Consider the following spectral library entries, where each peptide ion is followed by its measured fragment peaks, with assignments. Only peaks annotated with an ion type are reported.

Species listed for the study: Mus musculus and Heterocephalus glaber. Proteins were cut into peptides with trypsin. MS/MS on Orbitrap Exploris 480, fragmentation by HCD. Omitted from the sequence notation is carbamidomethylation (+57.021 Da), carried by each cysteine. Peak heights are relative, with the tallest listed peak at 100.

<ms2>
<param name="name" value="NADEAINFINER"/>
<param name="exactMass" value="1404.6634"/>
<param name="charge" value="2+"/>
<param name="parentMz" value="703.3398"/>
<peak_mz>158.093 169.062 175.119 186.087 187.071 245.076 283.104 284.089 301.115 304.162 316.114 375.205 387.153 401.180 413.130 418.205 430.157 484.168 501.193 531.289 678.359 775.381 792.401 888.455 905.485 976.520 1087.562 1105.566 1220.591</peak_mz>
<h>38 6 13 39 5 13 5 7 14 4 24 5 6 6 5 20 17 7 16 22 30 9 100 4 68 52 5 34 53</h>
<label>"a2" "b2-NH3" "y1" "b2" "AD internal" "DE internal" "b3-H2O" "b3-NH3" "b3" "y2" "ADE internal" "INF internal" "ADEA internal" "y3-NH3" "b4-NH3" "y3" "b4" "b5-NH3" "b5" "y4" "y5" "y6-NH3" "y6" "y7-NH3" "y7" "y8" "y9-H2O" "y9" "y10"</label>
</ms2>
Confidence: very strong, 99%

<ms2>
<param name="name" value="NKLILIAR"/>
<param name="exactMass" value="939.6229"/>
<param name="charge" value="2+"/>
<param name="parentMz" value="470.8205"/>
<peak_mz>175.119 225.136 226.119 227.176 229.129 243.145 246.157 338.219 339.203 340.261 356.231 359.242 413.798 462.308 585.409 698.492</peak_mz>
<h>15 5 19 7 4 16 7 8 12 6 22 11 5 6 100 99</h>
<label>"y1" "b2-H2O" "b2-NH3" "LI internal" "y2-NH3" "b2" "y2" "b3-H2O" "b3-NH3" "LIL internal" "b3" "y3" "y7 2+" "precursor-NH3 2+" "y5" "y6"</label>
</ms2>
Confidence: very strong, 99%

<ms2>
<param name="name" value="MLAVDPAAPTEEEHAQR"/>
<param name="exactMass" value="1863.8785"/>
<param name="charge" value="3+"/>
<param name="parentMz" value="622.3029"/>
<peak_mz>141.103 143.119 169.097 171.113 213.088 217.137 240.135 245.132 284.125 316.171 355.163 374.216 511.272 548.756 584.273 640.320 668.316 769.365 898.405 999.453 1078.495 1079.490 1096.504 1167.537 1238.599</peak_mz>
<h>6 9 15 7 6 64 18 35 22 26 10 7 9 40 25 5 29 8 7 12 5 8 100 16 6</h>
<label>"PA-CO internal" "AV-CO internal" "PA internal" "AV internal" "DP internal" "a2" "PAA internal" "b2" "DPA internal" "b3" "DPAA internal" "y3" "y4" "y9 2+" "y10 2+" "y5" "y12 2+" "y6" "y7" "y8" "y9-H2O" "y9-NH3" "y9" "y10" "y11"</label>
</ms2>
Confidence: very strong, 99%

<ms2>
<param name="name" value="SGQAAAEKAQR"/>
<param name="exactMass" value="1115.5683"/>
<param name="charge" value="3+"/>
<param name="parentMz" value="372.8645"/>
<peak_mz>117.066 143.082 145.062 175.120 186.088 251.659 303.179 307.176 351.699 387.219 422.738 477.757 478.255 502.308 631.354 702.389 773.427 844.468</peak_mz>
<h>28 41 47 27 38 22 20 36 65 100 81 28 93 97 61 75 47 59</h>
<label>"a2" "AA internal" "b2" "y1" "GQ internal" "y4 2+" "y2" "y5-H2O 2+" "y6 2+" "y7 2+" "y8 2+" "y9-H2O 2+" "y9-NH3 2+" "y4" "y5" "y6" "y7" "y8"</label>
</ms2>
Confidence: very strong, 99%